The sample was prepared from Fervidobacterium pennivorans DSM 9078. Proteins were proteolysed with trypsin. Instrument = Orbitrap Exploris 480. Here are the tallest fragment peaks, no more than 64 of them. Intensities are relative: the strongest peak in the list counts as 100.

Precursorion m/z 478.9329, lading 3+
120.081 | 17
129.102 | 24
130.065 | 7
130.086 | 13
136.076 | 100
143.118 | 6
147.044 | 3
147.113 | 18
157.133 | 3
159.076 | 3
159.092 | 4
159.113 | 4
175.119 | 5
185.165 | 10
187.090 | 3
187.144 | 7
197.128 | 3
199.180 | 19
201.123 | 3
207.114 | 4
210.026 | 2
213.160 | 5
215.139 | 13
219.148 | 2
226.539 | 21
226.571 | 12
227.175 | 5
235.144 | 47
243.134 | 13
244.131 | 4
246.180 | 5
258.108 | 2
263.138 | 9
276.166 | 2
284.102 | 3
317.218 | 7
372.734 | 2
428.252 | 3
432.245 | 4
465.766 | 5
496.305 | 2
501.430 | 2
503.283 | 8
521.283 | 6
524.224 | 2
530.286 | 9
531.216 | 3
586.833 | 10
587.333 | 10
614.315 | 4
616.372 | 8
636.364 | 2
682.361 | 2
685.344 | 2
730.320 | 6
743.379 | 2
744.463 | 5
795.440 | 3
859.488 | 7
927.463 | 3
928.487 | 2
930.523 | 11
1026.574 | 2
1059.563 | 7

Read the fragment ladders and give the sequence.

The precursor at m/z 478.9329 with charge 3+ has a neutral mass of 1433.777 Da.

The y series goes from the C-terminus, and its starting value is water plus a proton (19.018):
y1 147.113: +128.095 = K
y2 246.180: +99.067 = V
y3 317.218: +71.038 = A
y4 432.245: +115.027 = D
y5 503.283: +71.038 = A
y6 616.372: +113.089 = L/I
y7 744.463: +128.091 = K
y8 859.488: +115.025 = D
y9 930.523: +71.035 = A
y10 1059.563: +129.040 = E
Last y ion to whole peptide (MH+): 375.22 = residues left unassigned

These singly charged ions give only part of the sequence: [375.22 Da]EADKLADAVK. L = Leu or Ile.

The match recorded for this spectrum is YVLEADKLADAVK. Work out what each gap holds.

The gap of 375.22 is YVL, calculated 375.216.
Its calculated mass is 1433.777 Da, and the precursor gives 1433.777.

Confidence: 99%
Matched peaks:
129.102  y1-H2O
130.086  y1-NH3
136.076  imm Y
147.113  y1
159.113  y3++
185.165  internal-VL-CO
213.160  internal-VL
215.139  internal-LE-CO
235.144  a2
243.134  internal-LE
244.131  internal-DK
246.180  y2
258.108  internal-ADA
263.138  b2
317.218  y3
372.734  y7++
428.252  internal-ADKL
432.245  y4
465.766  y9++
503.283  y5
521.283  y10-H2O++
530.286  y10++
586.833  y11++
587.333  y11++ M+1
616.372  y6
636.364  y12++
744.463  y7
859.488  y8
930.523  y9
1059.563  y10